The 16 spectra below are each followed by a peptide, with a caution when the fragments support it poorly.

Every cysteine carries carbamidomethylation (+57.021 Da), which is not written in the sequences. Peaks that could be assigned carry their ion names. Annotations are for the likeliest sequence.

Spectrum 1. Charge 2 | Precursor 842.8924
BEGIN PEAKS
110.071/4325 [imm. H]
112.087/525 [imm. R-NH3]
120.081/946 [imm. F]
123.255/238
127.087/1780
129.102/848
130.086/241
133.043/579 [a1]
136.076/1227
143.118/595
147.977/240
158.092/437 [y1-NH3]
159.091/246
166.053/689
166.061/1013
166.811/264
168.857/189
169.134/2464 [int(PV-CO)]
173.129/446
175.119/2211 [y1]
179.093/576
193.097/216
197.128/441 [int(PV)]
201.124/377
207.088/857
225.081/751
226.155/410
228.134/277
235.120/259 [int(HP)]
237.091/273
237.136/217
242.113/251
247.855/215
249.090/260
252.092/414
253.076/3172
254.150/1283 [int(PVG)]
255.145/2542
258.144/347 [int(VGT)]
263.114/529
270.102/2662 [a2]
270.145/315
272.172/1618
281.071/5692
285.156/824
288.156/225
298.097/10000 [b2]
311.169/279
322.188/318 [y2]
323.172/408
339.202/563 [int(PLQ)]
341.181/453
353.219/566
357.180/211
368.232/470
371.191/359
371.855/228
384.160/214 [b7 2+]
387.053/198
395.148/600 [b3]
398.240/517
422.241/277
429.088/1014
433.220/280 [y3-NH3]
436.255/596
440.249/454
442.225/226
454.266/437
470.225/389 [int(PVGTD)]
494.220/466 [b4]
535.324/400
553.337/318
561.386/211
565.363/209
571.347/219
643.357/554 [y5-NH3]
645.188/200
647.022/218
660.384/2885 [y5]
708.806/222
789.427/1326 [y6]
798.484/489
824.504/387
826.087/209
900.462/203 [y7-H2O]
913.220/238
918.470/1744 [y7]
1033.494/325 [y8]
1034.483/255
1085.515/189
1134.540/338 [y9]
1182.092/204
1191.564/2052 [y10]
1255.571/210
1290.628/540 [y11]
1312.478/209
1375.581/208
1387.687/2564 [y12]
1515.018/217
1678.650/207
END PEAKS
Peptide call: CHPVGTDEEPLQFR (99%)
Molecular formula: C72H109N21O24S
Cleavages seen: 10 of 13
Taxon: Homo sapiens
Measured neutral mass: 1683.770 Da
Residues whose order the peaks leave open: C1-H2, P10-Q12

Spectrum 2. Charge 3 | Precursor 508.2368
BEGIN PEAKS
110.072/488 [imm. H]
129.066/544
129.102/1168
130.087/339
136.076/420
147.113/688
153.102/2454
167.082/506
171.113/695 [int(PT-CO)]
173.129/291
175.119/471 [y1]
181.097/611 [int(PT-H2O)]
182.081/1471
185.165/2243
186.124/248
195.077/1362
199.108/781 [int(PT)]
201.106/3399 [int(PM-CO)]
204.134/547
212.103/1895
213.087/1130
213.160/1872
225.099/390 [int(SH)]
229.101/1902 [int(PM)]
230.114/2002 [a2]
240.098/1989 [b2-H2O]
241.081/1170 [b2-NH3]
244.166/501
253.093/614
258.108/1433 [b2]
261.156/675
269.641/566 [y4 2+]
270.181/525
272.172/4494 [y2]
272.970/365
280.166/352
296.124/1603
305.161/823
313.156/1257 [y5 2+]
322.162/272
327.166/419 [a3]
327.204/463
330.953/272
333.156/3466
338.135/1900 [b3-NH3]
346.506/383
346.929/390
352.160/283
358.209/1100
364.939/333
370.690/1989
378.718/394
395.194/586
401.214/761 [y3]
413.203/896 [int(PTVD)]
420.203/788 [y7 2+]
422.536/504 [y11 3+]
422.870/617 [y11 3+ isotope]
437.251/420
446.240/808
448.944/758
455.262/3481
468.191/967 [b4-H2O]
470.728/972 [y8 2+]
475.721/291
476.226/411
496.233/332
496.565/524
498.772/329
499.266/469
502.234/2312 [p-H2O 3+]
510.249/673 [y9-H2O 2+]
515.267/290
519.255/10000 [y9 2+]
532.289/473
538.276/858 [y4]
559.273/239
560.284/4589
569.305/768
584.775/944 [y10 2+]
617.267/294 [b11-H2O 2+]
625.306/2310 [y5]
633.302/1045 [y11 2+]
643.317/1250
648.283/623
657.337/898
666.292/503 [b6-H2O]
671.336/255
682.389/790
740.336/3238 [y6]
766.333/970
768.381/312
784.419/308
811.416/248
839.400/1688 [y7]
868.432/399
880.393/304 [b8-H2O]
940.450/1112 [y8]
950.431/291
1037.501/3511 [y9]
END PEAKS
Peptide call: QEPMPTVDSHEPR (99%)
Molecular formula: C63H99N19O23S
Cleavages seen: 11 of 12
Taxon: Homo sapiens
Measured neutral mass: 1521.689 Da
Residues whose order the peaks leave open: Q1-E2

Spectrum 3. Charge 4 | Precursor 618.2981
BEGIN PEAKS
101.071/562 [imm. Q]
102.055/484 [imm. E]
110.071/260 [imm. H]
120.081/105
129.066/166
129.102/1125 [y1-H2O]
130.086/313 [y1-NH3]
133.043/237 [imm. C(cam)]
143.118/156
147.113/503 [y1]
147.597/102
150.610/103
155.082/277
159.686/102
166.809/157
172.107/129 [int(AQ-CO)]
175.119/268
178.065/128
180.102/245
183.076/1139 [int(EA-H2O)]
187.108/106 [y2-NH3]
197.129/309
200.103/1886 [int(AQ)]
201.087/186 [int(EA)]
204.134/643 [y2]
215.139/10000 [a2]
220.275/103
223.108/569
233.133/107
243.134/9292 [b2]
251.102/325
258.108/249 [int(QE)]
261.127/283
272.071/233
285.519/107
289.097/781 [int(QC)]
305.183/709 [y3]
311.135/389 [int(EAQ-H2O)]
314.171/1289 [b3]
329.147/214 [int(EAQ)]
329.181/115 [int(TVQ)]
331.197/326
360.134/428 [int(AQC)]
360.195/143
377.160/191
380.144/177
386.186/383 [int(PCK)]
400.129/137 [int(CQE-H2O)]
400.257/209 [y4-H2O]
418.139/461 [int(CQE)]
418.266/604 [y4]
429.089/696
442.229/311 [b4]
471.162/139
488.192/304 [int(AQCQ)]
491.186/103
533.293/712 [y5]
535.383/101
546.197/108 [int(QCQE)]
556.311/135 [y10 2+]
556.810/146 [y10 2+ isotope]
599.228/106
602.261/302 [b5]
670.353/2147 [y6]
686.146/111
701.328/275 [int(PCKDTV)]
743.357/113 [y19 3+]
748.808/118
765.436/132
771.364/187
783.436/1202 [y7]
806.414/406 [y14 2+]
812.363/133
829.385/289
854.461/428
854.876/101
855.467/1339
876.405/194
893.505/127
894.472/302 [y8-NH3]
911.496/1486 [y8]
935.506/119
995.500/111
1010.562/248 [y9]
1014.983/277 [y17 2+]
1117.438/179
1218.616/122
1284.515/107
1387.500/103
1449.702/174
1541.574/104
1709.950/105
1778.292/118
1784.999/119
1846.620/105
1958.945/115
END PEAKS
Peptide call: LEAQCQEPCKDTVQIHDITGK (99%)
Molecular formula: C102H168N30O37S2
Cleavages seen: 15 of 20
Taxon: Homo sapiens
Measured neutral mass: 2469.163 Da
Residues whose order the peaks leave open: L1-E2, Q6-E7, P8-D11

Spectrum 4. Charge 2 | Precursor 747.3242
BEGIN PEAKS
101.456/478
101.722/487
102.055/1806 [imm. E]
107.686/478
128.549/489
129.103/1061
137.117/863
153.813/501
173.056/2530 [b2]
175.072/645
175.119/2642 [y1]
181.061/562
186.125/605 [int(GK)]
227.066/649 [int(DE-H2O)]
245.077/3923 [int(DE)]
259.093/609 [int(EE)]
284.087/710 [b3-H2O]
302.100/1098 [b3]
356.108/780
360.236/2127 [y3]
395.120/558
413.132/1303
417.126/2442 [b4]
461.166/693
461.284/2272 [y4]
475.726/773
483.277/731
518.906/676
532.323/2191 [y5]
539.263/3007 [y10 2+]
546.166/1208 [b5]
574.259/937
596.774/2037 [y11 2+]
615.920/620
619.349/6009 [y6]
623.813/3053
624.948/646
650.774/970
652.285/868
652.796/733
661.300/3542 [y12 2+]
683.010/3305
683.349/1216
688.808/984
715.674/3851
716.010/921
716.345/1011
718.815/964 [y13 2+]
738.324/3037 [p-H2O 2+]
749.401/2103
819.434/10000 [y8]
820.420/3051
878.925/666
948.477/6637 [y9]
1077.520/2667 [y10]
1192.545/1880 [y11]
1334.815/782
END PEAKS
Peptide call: GDEDEEAESATGKR (99%)
Molecular formula: C57H92N18O29
Cleavages seen: 11 of 13
Taxon: Homo sapiens
Measured neutral mass: 1492.634 Da
Residues whose order the peaks leave open: A7-E8, G12-K13

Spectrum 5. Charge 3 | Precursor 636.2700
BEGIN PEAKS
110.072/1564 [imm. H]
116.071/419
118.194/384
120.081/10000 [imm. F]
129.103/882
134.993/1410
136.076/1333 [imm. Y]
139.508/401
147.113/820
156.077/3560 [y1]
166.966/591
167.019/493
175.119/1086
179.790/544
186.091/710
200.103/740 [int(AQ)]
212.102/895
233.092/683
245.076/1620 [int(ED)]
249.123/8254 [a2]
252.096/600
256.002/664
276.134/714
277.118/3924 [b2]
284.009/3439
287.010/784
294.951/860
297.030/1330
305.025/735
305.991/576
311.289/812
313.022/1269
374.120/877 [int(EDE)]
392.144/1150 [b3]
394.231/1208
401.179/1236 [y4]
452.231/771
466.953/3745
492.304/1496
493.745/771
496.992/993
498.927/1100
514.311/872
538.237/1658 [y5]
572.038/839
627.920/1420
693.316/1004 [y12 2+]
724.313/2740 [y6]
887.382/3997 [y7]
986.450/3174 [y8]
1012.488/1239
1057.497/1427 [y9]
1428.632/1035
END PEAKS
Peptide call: FEDEEAQAVYWHSSAH selected as M+1 (85%)
Molecular formula: C85H112N22O29
Cleavages seen: 10 of 15
Taxon: Homo sapiens
Measured neutral mass: 1905.788 Da (M+1 peak)
Residues whose order the peaks leave open: F1-E2, E5-Q7, S13-A15

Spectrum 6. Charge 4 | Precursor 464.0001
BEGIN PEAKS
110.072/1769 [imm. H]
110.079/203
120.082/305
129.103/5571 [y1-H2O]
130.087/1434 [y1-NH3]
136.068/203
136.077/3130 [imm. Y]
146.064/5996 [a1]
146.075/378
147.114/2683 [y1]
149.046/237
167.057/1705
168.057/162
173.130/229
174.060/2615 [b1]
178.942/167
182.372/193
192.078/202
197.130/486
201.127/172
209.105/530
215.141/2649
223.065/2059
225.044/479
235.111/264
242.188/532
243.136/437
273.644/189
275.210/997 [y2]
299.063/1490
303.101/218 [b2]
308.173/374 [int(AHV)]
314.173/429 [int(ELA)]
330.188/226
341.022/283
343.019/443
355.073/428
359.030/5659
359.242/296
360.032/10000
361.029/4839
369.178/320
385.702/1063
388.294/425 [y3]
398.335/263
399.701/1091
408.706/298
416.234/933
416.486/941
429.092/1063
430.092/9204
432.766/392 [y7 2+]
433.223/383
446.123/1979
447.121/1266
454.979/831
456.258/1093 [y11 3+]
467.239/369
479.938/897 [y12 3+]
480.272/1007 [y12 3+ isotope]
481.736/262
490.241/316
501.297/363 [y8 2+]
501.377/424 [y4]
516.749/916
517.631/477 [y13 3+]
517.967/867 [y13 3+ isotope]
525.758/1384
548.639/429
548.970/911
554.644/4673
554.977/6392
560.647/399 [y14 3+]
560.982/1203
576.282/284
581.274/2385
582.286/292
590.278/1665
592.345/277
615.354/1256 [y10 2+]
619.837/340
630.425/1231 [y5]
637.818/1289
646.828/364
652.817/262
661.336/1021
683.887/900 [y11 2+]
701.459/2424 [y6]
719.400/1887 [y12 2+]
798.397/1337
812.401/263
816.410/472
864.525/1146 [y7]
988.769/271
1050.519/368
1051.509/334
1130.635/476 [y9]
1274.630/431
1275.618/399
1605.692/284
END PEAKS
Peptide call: [+42.0106]-MELAHVEHYAELLKK (99%)
Molecular formula: C84H133N21O24S
Cleavages seen: 14 of 14
Taxon: Homo sapiens
Measured neutral mass: 1851.971 Da
Residues whose order the peaks leave open: none

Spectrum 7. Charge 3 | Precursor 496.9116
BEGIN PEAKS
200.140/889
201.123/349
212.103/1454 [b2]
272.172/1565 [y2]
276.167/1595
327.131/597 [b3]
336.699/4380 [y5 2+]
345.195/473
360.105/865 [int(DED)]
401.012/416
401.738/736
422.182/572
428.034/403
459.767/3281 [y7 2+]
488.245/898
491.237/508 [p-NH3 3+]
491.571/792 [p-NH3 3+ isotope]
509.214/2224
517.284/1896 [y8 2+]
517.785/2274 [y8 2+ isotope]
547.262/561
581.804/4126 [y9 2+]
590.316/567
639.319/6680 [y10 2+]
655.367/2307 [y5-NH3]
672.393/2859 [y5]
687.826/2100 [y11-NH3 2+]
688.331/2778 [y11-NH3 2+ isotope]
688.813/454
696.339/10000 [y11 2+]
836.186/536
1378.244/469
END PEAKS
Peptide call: PNDEDFVPFRPR (99%)
Molecular formula: C67H97N19O20
Cleavages seen: 7 of 11
Taxon: Homo sapiens
Measured neutral mass: 1487.713 Da
Residues whose order the peaks leave open: F6-V7, P8-R10, P11-R12

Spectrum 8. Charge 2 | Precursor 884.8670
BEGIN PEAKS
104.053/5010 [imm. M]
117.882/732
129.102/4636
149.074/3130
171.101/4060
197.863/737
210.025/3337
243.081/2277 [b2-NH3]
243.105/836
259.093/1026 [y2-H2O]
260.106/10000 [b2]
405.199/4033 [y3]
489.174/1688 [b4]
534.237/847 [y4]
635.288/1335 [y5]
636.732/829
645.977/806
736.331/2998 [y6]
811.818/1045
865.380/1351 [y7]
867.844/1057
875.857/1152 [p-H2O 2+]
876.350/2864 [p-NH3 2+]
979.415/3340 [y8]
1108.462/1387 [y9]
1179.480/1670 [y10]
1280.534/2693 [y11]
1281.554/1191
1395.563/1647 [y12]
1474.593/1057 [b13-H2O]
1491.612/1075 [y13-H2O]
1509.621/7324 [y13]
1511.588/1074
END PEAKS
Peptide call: MQNDTAENETTEKEE (99%)
Molecular formula: C68H109N19O34S
Cleavages seen: 11 of 14
Taxon: Homo sapiens
Measured neutral mass: 1767.719 Da
Residues whose order the peaks leave open: M1-Q2, K13-E15

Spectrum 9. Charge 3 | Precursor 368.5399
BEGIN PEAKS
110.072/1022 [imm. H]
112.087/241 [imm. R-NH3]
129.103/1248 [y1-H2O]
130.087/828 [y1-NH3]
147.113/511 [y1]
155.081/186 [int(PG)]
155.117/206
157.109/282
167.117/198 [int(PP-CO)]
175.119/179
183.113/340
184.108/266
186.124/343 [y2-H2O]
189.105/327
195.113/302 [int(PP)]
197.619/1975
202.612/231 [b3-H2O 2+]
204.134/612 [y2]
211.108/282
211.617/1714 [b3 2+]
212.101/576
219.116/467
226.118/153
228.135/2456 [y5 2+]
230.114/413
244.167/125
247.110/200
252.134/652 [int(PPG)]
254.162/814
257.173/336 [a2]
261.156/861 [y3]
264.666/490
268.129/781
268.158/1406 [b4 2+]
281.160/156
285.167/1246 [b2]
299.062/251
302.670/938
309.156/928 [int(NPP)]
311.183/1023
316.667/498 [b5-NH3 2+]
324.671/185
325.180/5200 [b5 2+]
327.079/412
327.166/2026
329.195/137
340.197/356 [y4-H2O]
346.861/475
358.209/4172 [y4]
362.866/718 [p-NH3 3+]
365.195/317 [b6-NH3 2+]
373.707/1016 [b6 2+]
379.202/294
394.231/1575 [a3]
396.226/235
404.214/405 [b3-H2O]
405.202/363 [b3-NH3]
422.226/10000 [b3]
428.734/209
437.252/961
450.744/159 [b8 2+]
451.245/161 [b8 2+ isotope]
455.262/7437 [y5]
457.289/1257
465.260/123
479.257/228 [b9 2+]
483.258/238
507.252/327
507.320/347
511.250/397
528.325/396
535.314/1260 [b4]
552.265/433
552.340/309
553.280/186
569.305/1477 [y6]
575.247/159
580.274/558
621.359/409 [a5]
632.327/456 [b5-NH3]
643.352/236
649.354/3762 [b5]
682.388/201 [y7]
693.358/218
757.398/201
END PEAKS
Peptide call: RQHLNPPGGK (99%)
Molecular formula: C47H78N18O13
Cleavages seen: 8 of 9
Taxon: Homo sapiens
Measured neutral mass: 1102.598 Da
Residues whose order the peaks leave open: R1-Q2

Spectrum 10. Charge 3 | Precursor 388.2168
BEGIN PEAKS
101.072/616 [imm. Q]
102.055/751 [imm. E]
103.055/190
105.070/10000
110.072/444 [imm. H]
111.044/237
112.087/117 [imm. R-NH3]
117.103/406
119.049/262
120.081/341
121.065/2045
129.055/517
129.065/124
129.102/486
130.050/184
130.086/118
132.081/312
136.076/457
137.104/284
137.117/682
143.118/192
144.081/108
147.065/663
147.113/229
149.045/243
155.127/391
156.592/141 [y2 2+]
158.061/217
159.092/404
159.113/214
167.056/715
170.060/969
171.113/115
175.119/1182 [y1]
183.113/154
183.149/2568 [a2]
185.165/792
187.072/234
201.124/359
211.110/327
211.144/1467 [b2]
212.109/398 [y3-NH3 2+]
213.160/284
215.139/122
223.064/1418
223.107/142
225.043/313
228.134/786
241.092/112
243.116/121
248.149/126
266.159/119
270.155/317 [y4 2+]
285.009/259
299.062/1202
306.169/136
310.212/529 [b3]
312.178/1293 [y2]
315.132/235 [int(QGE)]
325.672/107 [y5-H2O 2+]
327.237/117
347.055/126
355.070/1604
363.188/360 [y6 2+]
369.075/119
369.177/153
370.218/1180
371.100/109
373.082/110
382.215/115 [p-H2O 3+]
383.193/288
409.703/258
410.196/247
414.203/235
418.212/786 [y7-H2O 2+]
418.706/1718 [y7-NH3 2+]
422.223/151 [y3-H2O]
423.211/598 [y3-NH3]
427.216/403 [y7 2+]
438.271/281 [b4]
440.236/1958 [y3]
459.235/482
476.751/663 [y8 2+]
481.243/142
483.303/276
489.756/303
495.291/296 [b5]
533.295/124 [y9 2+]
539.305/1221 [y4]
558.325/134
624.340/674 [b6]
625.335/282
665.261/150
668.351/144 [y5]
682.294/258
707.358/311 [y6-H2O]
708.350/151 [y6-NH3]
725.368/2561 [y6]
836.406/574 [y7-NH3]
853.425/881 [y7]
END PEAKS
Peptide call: PLVQGEVQHR (99%)
Molecular formula: C50H83N17O15
Cleavages seen: 9 of 9
Taxon: Homo sapiens
Measured neutral mass: 1161.629 Da
Residues whose order the peaks leave open: none

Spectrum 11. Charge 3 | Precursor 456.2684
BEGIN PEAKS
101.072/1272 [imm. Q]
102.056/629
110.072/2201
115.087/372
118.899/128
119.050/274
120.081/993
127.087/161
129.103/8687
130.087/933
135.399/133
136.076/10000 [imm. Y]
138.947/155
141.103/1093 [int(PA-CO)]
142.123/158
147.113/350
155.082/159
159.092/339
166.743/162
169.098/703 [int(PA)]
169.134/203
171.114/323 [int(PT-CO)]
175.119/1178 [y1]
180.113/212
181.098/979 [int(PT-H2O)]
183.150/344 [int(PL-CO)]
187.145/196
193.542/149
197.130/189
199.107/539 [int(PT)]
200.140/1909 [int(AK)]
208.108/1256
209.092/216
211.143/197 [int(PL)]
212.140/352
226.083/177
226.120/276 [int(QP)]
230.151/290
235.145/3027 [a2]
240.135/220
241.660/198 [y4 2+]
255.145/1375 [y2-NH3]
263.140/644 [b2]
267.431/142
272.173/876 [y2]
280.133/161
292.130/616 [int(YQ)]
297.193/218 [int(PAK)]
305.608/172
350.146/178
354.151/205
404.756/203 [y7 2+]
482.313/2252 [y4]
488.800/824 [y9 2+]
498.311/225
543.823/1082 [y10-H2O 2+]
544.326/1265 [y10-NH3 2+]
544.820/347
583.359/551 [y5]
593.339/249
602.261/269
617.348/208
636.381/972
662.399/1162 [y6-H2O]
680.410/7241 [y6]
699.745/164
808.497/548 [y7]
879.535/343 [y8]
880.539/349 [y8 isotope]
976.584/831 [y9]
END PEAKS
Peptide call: VYQPAKPTPLPR (99%)
Molecular formula: C64H103N17O16
Cleavages seen: 9 of 11
Taxon: Homo sapiens
Measured neutral mass: 1365.783 Da
Residues whose order the peaks leave open: V1-Y2, P9-L10

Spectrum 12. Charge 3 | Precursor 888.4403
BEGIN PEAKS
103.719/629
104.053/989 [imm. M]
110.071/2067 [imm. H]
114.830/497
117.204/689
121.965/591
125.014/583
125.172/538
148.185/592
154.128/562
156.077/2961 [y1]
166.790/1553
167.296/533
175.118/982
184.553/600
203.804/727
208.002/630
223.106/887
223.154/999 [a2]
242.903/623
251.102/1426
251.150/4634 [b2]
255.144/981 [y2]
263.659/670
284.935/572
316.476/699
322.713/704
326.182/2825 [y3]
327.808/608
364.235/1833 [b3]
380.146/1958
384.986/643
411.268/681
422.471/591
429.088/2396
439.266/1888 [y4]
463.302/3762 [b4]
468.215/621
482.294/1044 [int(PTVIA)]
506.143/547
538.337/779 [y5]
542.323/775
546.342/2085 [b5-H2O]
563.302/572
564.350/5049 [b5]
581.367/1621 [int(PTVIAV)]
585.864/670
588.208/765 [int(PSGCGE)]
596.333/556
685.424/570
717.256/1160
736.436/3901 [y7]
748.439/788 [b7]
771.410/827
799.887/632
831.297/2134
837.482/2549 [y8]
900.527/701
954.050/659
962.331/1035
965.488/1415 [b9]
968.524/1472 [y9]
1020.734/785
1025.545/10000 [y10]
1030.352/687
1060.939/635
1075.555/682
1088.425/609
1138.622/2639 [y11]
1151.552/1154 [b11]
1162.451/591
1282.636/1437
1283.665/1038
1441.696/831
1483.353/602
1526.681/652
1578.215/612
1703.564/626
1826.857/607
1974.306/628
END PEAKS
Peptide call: HLIVTPSGCGEQN[+0.9840]MIGMTPTVIAVH (60%); or HLIVTPSGCGEQ[+0.9840]NMIGMTPTVIAVH (30%); or HLIVTPSGCGEQNMIGMTPTVIAVH selected as M+1 (5%)
Taxon: Homo sapiens
Measured neutral mass: 2662.299 Da

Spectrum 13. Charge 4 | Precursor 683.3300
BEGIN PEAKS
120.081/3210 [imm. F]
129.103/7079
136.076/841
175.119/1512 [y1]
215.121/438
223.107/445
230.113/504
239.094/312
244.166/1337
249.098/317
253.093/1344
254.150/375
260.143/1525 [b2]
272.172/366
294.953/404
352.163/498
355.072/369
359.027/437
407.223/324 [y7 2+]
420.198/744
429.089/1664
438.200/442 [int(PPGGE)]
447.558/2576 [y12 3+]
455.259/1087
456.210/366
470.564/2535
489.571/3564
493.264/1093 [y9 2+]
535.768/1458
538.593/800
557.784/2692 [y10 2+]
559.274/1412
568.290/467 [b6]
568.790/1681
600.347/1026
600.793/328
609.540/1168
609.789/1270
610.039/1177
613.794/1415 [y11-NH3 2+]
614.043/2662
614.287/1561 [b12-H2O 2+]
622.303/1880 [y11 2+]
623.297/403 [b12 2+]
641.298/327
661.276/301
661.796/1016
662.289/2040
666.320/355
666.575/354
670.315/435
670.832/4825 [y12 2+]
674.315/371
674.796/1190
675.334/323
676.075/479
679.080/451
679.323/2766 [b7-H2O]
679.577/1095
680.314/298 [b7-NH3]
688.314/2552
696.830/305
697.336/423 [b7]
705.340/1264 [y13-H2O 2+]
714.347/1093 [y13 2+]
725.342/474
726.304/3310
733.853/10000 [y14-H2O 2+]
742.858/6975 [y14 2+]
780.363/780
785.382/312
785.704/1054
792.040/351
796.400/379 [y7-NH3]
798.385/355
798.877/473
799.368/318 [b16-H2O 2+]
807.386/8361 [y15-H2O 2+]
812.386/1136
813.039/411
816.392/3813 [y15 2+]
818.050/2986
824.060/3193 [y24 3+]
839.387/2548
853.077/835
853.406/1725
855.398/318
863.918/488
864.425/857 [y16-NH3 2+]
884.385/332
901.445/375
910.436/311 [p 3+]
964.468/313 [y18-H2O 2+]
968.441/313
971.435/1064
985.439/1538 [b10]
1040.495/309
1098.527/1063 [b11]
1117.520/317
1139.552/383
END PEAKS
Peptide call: MKPPGGESSNLFGSPEEATPSSRPNR selected as M+1 (90%)
Molecular formula: C114H181N35O41S
Cleavages seen: 13 of 25
Taxon: Homo sapiens
Measured neutral mass: 2729.291 Da (M+1 peak)
Residues whose order the peaks leave open: M1-K2, P3-G6, S8-N10, A18-T19, P20-N25

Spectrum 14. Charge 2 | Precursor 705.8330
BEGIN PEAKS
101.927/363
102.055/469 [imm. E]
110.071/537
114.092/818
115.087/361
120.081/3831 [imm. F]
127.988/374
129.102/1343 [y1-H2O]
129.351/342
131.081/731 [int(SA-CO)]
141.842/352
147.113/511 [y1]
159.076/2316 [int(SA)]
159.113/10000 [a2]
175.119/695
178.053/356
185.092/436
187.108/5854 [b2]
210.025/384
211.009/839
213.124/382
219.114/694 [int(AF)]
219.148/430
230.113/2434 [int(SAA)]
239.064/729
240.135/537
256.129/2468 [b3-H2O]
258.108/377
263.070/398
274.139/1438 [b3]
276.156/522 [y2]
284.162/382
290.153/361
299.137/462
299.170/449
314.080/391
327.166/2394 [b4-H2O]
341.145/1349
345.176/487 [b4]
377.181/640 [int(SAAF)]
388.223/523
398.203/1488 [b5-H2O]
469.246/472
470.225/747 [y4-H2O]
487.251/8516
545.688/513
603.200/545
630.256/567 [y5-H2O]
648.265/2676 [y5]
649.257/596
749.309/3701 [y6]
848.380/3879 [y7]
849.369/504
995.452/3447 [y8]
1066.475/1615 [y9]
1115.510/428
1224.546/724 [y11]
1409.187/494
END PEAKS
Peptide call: SVSAAFVTCPN[+0.9840]EK (99%)
Molecular formula: C60H95N15O22S
Cleavages seen: 9 of 12
Taxon: Homo sapiens
Measured neutral mass: 1409.651 Da
Residues whose order the peaks leave open: S1-V2, C9-N11

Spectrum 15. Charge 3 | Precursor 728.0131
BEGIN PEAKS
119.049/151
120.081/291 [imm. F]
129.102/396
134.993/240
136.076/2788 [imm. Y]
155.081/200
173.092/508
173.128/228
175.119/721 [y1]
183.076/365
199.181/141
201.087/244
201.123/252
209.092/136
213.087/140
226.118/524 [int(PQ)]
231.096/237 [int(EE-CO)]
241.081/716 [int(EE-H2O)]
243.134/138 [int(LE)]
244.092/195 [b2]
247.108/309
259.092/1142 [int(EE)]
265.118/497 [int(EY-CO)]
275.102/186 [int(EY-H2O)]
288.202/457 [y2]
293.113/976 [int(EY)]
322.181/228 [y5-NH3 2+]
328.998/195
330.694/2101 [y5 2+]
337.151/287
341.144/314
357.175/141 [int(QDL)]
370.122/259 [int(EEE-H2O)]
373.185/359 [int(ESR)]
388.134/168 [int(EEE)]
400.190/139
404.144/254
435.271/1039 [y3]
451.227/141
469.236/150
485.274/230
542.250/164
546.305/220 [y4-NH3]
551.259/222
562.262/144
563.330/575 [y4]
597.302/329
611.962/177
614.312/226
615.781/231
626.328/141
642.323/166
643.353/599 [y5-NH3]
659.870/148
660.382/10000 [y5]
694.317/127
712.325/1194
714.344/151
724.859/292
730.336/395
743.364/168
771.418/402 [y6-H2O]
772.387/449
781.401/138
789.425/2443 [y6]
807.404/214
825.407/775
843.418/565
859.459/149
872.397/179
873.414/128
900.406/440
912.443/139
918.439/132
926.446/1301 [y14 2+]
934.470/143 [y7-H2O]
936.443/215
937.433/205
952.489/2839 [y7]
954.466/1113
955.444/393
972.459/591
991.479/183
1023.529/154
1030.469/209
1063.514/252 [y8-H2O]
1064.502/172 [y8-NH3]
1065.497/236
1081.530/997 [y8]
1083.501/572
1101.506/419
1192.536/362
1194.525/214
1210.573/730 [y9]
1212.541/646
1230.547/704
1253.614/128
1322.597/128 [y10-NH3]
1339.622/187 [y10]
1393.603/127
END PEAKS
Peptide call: [+43.0058]-AESRQDLEEEYEPQFLR (90%)
Molecular formula: C93H140N26O35
Cleavages seen: 12 of 16
Taxon: Homo sapiens
Measured neutral mass: 2181.017 Da
Residues whose order the peaks leave open: A1-E2, R4-L7

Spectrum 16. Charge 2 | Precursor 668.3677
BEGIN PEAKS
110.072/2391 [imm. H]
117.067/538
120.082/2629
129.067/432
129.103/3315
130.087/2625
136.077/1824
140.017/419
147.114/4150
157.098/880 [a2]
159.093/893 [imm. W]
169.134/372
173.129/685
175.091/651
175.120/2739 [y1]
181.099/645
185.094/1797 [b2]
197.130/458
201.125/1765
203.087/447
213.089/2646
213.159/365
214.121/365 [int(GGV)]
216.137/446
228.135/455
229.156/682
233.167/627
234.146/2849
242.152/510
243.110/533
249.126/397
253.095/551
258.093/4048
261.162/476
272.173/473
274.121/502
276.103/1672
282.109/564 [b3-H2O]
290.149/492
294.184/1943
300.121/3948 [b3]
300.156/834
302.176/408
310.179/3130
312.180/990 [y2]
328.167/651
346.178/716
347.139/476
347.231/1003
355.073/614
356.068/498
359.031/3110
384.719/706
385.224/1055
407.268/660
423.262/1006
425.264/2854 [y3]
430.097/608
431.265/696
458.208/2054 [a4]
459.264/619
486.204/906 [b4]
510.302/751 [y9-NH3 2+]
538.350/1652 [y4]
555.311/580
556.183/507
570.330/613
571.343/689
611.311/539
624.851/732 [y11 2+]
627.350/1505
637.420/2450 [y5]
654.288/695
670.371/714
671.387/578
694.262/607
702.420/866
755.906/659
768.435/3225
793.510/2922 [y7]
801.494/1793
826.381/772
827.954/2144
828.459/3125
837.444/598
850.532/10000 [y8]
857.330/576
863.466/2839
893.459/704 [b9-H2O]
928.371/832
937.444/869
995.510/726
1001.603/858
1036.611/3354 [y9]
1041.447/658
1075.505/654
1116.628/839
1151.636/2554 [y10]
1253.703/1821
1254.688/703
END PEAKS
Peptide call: SPDWGGVVILHR (99%)
Molecular formula: C61H94N18O16
Cleavages seen: 10 of 11
Taxon: Homo sapiens
Measured neutral mass: 1334.721 Da
Residues whose order the peaks leave open: G6-V7

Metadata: Source organism: Homo sapiens. Fragmentation by HCD.